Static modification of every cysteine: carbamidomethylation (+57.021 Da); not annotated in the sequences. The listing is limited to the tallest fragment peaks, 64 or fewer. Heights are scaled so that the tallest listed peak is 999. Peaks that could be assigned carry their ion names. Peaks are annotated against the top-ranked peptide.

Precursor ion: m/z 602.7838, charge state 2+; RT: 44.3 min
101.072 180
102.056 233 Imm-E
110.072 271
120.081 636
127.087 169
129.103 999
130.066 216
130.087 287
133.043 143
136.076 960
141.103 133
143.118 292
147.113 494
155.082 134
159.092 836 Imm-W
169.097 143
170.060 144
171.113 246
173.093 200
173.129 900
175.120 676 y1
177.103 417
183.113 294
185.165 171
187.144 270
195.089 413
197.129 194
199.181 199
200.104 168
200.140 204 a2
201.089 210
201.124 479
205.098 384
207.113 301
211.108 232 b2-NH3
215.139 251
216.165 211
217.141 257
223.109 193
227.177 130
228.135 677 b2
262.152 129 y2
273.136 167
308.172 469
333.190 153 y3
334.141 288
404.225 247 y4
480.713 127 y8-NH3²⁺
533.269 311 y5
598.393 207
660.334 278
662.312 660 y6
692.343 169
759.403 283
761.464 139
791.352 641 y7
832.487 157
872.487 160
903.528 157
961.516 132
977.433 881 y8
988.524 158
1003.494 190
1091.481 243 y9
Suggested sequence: INWEEEAASR [near certain, 99%]
Chemical formula: C51H77N15O19
Calculated mass: 1203.5520 Da
Precursor mass error: +0.9 ppm
Bond coverage: 9 of 9
Source protein: Apolipoprotein B-100 (Apob, E9Q414)
Location: 4021-4030
Precursor neutral mass: 1203.553 Da
Residues whose order the peaks leave open: none

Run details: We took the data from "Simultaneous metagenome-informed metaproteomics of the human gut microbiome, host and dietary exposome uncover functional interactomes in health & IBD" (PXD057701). The study's record names Homo sapiens and Mus musculus. Metagenome-informed metaproteomics of stool and mucosa was used to profile host, dietary and microbial proteins together in mice and humans under colonization, diet changes, antibiotic perturbation and inflammation. These runs are mouse stool samples taken at different days of an antibiotic (ampicillin) perturbation. The protein sample was treated with trypsin for digestion. Fragmentation by HCD.